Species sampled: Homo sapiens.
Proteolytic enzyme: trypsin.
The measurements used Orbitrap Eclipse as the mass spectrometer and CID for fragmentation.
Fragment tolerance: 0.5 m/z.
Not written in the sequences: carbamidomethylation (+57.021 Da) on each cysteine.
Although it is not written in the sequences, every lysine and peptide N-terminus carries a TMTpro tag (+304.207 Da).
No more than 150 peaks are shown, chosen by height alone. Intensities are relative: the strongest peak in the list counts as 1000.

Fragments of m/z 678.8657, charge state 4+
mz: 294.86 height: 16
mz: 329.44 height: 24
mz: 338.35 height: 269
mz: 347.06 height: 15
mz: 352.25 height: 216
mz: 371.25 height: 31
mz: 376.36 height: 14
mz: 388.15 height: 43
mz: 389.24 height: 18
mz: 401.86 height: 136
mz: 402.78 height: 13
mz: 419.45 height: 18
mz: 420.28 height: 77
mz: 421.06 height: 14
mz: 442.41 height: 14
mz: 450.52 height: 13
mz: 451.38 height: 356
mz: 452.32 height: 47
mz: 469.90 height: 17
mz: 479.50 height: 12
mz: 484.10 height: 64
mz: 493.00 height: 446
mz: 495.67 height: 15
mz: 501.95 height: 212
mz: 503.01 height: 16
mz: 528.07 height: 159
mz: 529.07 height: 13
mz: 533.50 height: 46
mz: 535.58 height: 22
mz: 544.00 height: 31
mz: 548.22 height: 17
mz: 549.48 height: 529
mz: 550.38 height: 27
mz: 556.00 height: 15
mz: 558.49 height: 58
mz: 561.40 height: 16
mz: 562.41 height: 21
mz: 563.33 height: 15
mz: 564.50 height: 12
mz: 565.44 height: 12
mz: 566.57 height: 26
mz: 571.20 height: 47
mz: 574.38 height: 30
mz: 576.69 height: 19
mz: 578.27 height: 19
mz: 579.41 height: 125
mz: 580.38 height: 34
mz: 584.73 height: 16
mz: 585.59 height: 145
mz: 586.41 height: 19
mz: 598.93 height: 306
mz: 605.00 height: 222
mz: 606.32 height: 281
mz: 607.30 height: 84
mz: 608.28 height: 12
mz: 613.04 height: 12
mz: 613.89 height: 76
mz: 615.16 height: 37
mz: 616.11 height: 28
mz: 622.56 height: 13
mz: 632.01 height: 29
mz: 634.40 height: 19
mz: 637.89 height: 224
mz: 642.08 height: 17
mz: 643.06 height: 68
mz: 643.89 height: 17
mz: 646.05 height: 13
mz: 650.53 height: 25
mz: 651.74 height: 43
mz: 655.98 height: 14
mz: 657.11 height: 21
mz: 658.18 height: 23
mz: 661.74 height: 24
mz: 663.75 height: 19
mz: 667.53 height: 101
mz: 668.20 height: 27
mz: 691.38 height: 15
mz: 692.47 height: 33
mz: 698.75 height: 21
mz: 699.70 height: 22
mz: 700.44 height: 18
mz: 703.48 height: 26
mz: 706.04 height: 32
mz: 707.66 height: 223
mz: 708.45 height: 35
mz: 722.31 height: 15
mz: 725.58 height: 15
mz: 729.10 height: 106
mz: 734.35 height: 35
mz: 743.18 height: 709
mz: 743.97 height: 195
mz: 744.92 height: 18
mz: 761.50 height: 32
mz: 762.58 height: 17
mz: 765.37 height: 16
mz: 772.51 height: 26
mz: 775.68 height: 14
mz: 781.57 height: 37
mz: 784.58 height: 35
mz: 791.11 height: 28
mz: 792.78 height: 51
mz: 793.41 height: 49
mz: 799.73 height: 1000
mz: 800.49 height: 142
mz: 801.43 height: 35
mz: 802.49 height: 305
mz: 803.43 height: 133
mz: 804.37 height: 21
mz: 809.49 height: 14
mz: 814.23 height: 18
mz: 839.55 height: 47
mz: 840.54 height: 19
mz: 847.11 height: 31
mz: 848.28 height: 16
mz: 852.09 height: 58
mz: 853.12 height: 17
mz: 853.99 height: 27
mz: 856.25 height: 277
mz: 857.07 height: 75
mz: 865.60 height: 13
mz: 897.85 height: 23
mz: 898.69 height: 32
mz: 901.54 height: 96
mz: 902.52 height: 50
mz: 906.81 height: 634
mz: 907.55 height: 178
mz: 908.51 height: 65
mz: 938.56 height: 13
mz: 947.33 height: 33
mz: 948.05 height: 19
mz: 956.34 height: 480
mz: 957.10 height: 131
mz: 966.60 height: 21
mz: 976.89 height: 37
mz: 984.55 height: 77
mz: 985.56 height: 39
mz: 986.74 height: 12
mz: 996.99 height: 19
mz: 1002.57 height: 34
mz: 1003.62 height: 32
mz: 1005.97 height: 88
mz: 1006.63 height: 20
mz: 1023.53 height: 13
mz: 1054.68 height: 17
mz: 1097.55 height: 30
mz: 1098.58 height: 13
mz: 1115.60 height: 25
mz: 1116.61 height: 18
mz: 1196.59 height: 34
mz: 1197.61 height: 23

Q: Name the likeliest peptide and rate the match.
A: DWPVVTLIAEDDRHYNIPVR, probability 0.99

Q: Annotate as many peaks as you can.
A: y3 (371.25), b4^2 (401.86), b1 (420.28), b5^2 (451.38), b6^2 (501.95), y8^2 (528.07), y9^2 (585.59), y15^3 (605.00), b2 (606.32), b2 M+1 (607.30), y16^3 (637.89), y11^2 (707.66), y12^2 (743.18), y6 (761.50), y6 M+1 (762.58), y13^2 (799.73), b4 (802.49), b4 M+1 (803.43), y14^2 (856.25), b5 (901.54), b5 M+1 (902.52), y15^2 (906.81), y16^2 (956.34), b6-18 (984.55), b6-18 M+1 (985.56), b6 (1002.57), y17^2 (1005.97), b7 (1115.60), b7 M+1 (1116.61)

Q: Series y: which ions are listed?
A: y3, y6, y8, y9, y11, y12, y13, y14, y15, y16 and y17.